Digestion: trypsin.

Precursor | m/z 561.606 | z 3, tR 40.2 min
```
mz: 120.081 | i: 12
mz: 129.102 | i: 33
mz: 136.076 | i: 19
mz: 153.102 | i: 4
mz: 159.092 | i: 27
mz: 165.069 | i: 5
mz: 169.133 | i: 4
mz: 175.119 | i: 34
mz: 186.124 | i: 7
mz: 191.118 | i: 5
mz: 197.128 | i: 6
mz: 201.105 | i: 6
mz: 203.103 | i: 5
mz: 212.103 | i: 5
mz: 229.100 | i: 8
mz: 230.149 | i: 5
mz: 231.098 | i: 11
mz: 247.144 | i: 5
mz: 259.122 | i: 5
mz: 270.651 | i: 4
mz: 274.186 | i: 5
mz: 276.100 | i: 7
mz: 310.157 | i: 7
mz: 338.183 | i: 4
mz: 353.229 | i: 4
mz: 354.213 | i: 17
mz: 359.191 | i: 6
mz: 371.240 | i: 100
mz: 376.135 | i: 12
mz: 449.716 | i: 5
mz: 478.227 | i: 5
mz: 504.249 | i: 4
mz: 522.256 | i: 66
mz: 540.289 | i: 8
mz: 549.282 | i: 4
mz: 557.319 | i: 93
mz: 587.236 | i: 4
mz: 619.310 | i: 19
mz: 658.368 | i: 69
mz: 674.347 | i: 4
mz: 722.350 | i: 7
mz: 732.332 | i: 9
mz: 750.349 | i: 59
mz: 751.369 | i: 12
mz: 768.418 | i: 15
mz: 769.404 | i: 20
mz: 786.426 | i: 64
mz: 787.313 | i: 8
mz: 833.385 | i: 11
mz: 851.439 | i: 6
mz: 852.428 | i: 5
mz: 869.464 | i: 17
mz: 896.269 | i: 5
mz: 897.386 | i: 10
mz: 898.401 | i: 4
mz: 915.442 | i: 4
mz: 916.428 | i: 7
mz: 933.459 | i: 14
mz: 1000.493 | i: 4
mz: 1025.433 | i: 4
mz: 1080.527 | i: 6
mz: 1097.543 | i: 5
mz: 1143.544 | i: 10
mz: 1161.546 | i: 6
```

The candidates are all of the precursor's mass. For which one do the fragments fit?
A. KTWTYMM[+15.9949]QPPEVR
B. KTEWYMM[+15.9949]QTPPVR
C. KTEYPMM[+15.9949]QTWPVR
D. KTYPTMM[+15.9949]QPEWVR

It's C: KTEYPMM[+15.9949]QTWPVR.

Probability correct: 99%
Fragment matches: 371.240 y3; 557.319 y4; 658.368 y5; 522.256 b4; 786.426 y6; 750.349 b6; 175.119 y1; 159.092 immonium W; 769.404 y6-NH3; 619.310 b5; 136.076 immonium Y; 354.213 y3-NH3; 869.464 y7-CH4SO; 768.418 y6-H2O; 933.459 y7; 376.135 internal PMM[+15.9949]; 231.098 internal TE; 833.385 b7-CH4SO; 897.386 b7; 1143.544 y9-H2O; 732.332 b6-H2O; 540.289 y4-NH3; 229.100 internal PM; 276.100 internal M[+15.9949]Q; 310.157 b5++; 722.350 a6; 186.124 y3++; 916.428 y7-NH3; 201.105 internal PM-CO; 359.191 b3; 197.128 internal PV; 1161.546 y9; 203.103 internal TE-CO; 274.186 y2; 230.149 b2; 169.133 internal PV-CO; 915.442 y7-H2O; 504.249 b4-H2O; 1025.433 b8; 353.229 y3-H2O; 270.651 y4-NH3++